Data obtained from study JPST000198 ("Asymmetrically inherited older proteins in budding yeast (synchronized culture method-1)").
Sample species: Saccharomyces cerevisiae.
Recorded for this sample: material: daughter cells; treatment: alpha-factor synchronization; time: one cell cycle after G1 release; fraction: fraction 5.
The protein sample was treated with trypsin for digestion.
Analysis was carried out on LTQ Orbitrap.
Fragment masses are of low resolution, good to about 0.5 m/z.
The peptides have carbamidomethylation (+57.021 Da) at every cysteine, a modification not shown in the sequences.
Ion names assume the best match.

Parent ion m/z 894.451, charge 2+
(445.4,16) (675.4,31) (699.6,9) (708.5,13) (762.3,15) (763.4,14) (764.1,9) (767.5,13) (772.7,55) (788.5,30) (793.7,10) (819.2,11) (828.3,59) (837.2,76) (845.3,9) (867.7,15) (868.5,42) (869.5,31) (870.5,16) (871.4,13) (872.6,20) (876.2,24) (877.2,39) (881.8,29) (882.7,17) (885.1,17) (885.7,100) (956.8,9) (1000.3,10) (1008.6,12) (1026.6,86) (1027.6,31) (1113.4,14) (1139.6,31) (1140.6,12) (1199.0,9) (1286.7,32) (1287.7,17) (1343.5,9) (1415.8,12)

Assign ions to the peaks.
445.4 is y4 or y8^2, 675.4 is y6, 699.6 is y12-18^2, 708.5 is y12^2, 762.3 is b6, 772.7 is y13^2, 788.5 is y7, 837.2 is y14^2, 885.7 is parent-18^2, 1008.6 is y9-18, 1026.6 is y9, 1027.6 is y9 M+1, 1113.4 is b9, 1139.6 is y10, 1140.6 is y10 M+1, 1286.7 is y11, 1287.7 is y11 M+1, 1343.5 is b11, 1415.8 is y12

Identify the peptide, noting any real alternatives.
DEKEFLHTITEQAAR - near certain

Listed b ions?
b6, b9 and b11.

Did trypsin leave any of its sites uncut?
Yes: after K3 (1 in all).

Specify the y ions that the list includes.
y6, y7, y9, y10, y11, y12, y13 and y14.